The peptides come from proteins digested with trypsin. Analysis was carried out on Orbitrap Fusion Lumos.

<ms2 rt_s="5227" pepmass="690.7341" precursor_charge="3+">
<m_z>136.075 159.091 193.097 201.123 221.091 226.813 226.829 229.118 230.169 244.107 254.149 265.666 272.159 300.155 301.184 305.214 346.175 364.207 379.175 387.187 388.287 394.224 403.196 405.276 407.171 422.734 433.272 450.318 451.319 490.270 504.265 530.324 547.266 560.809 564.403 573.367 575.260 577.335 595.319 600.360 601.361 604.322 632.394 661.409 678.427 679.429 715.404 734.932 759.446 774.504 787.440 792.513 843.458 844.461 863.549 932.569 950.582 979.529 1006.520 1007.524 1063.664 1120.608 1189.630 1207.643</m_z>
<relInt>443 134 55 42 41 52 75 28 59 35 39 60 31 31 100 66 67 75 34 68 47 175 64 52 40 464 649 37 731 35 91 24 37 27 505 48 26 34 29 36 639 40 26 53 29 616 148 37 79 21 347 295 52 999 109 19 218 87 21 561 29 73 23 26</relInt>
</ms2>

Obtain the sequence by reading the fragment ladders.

At charge 3+, a precursor m/z of 690.7341 gives a neutral mass of 2069.180 Da.

y-ion ladder, read starting at the C-terminus, from H2O plus a proton (19.018):
y1 451.319: +432.301 = K(+304.21)
y2 564.403: +113.084 = L/I
y3 679.429: +115.026 = D
y4 792.513: +113.084 = L/I
y5 863.549: +71.036 = A
y6 950.582: +87.033 = S
y7 1063.664: +113.082 = L/I
How far from the last y ion to MH+? 1006.52 = residues left unassigned

Take a proton (1.007) as the start and read the b series from the N-terminus:
b1 433.272: +432.265 = Q with the terminal +304.21
b2 530.324: +97.052 = P
b3 601.361: +71.037 = A
b4 787.440: +186.079 = W
b5 844.461: +57.021 = G
b6 1007.524: +163.063 = Y
b7 1120.608: +113.084 = L/I
b8 1207.643: +87.035 = S

The matching peptide is (tmtpro)-QPAWGYISALDLK(tmtpro); 2069.181 Da is its calculated mass. The ladders do not distinguish L from I.

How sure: 0.99
Ions assigned:
451.319 y1 +K(tmtpro)
564.403 y2 +L
679.429 y3 +D
792.513 y4 +L
863.549 y5 +A
950.582 y6 +S
1063.664 y7 +I
433.272 b1 +(tmtpro)-Q
530.324 b2 +P
601.361 b3 +A
787.440 b4 +W
844.461 b5 +G
1007.524 b6 +Y
1120.608 b7 +I
1207.643 b8 +S
774.504 y4-H2O
932.569 y6-H2O
1189.630 b8-H2O
405.276 a1
573.367 a3
759.446 a4
979.529 a6
193.097 GY-CO internal
201.123 IS internal
221.091 GY internal
229.118 LD internal
244.107 WG internal
254.149 ISA-H2O internal
272.159 ISA internal
300.155 ALD internal
387.187 SALD internal
407.171 WGY internal
575.260 PAWGY internal
136.075 imm Y
159.091 imm W
305.214 intact tag